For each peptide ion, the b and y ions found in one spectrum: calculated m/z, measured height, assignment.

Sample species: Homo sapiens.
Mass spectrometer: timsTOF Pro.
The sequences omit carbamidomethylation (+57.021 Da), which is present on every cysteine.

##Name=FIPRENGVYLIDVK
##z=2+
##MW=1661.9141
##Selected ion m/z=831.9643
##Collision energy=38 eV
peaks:
474.292 | 386 <y(4)>;
514.314 | 386 <b(4)>;
643.356 | 633 <b(5)>;
750.440 | 653 <y(6)>;
814.421 | 653 <b(7)>;
906.529 | 613 <y(8)>;
913.489 | 999 <b(8)>;
1076.552 | 534 <b(9)>;
1189.636 | 415 <b(10)>;
1402.769 | 178 <y(12)>;
1417.747 | 574 <b(12)>

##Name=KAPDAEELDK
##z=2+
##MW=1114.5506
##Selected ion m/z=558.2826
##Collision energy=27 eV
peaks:
375.224 | 303 <y(3)>;
412.219 | 219 <b(4)>;
483.256 | 171 <b(5)>;
504.266 | 190 <y(4)>;
612.299 | 200 <b(6)>;
633.309 | 239 <y(5)>;
704.346 | 271 <y(6)>;
741.341 | 184 <b(7)>;
819.373 | 551 <y(7)>;
854.425 | 158 <b(8)>;
916.426 | 999 <y(8)>;
969.452 | 148 <b(9)>;
987.463 | 416 <y(9)>

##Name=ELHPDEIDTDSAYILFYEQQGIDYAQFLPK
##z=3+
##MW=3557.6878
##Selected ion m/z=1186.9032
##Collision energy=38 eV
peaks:
357.250 | 999 <y(3)>;
632.377 | 457 <y(5)>;
703.414 | 518 <y(6)>;
850.420 | 639 <y(14) 2+>;
856.904 | 658 <b(15) 2+>;
866.477 | 73 <y(7)>;
930.439 | 536 <b(16) 2+>;
981.504 | 475 <y(8)>;
1037.038 | 445 <y(17) 2+>;
1094.588 | 591 <y(9)>;
1151.609 | 311 <y(10)>;
1197.604 | 901 <y(20) 2+>

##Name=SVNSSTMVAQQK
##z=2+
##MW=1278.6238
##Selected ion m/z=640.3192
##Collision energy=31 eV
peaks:
301.151 | 769 <b(3)>;
388.183 | 417 <b(4)>;
403.230 | 302 <y(3)>;
474.267 | 374 <y(4)>;
573.336 | 546 <y(5)>;
704.376 | 518 <y(6)>;
805.424 | 891 <y(7)>;
877.408 | 288 <b(9)>;
892.456 | 999 <y(8)>;
979.488 | 941 <y(9)>;
1093.531 | 374 <y(10)>

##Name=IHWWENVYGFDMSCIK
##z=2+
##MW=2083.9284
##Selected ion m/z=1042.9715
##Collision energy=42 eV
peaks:
251.150 | 695 <b(2)>;
260.197 | 837 <y(2)>;
420.228 | 709 <y(3)>;
437.230 | 479 <b(3)>;
507.260 | 999 <y(4)>;
623.309 | 601 <b(4)>;
638.300 | 851 <y(5)>;
752.352 | 526 <b(5)>;
753.327 | 216 <y(6)>;
866.394 | 830 <b(6)>;
957.417 | 243 <y(8)>;
965.463 | 338 <b(7)>;
1120.480 | 702 <y(9)>;
1128.526 | 526 <b(8)>

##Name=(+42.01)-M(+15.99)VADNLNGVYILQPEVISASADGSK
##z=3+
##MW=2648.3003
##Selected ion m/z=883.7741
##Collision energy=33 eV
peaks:
564.262 | 706 <y(6)>;
580.793 | 999 <y(12) 2+>;
835.416 | 757 <y(9)>;
1230.635 | 716 <y(24) 2+>